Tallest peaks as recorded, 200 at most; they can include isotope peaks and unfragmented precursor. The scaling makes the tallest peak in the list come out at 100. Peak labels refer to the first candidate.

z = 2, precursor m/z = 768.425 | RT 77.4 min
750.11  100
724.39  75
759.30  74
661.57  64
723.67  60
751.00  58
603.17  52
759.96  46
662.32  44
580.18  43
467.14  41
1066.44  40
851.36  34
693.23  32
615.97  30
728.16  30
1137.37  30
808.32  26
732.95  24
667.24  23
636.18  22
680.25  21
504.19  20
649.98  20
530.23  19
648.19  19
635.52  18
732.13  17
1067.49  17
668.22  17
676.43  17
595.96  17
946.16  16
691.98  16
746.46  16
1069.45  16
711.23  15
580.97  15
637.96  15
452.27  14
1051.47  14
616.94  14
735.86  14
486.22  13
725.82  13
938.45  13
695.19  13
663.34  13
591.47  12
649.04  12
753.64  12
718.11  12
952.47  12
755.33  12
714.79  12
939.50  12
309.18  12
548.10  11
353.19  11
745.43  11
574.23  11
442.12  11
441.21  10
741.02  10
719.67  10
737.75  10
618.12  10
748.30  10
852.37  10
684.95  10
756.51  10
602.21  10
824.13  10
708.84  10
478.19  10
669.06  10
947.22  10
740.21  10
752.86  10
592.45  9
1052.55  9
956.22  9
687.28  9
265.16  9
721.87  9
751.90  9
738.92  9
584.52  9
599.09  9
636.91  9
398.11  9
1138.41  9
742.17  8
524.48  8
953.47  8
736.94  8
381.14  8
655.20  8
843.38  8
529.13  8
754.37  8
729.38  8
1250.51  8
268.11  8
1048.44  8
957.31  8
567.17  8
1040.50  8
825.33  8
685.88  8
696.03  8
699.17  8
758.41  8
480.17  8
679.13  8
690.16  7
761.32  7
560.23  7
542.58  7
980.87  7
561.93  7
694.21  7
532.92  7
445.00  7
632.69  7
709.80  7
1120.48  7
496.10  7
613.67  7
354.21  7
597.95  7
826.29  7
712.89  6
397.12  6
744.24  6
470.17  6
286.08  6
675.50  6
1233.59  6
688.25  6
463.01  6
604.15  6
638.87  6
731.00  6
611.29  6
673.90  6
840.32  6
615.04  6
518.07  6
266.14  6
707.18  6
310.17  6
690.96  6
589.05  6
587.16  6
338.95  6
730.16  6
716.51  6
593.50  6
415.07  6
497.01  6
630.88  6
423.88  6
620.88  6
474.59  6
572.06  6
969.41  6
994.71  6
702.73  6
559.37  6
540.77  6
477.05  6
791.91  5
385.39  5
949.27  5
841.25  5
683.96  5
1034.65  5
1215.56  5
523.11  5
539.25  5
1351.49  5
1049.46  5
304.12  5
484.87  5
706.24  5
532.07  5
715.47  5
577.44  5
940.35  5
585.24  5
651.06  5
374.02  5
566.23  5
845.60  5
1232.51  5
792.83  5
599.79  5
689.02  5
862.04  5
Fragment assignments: 304.12 is y2, 467.14 is y3, 580.18 is y4, 693.23 is y5, 851.36 is y7, 952.47 is y8, 1066.44 is y9, 1250.51 is y11, 676.43 is y12++, 470.17 is b5, 843.38 is b9, 1069.45 is b11, 1048.44 is y9-H2O, 1120.48 is y10-NH3, 1233.59 is y11-NH3, 268.11 is b3-H2O, 381.14 is b4-H2O, 452.27 is b5-H2O, 566.23 is b6-H2O, 567.17 is b6-NH3, 667.24 is b7-H2O, 755.33 is b8-NH3, 938.45 is b10-H2O, 1051.47 is b11-H2O, 1215.56 is b12-NH3, 759.30 is parent-H2O++, 694.21 is y5 iso1, 852.37 is y7 iso1, 953.47 is y8 iso1, 1052.55 is b11-H2O iso1, 1067.49 is y9 iso1
Call: LATLANTSALLYER
Confidence: secure
Modified residues: none
Monoisotopic mass: 1534.8355 Da
Share of listed intensity explained: 21%
Source protein: Free methionine-R-sulfoxide reductase (msrC, P76270)
Residues: 25-38
Peptide ends: one end was not made by the enzyme
Stretches of unproven order: L1-A2, L4-A5, S8-A9, E13-R14

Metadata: The material is from Escherichia coli. Sample conditions: method: C18 nanoLC, Orbitrap Fusion Lumos, positive mode, DDA CID. Peptides were generated by digestion with trypsin. Which fragmentation method? CID. Fragment tolerance: 0.5 m/z.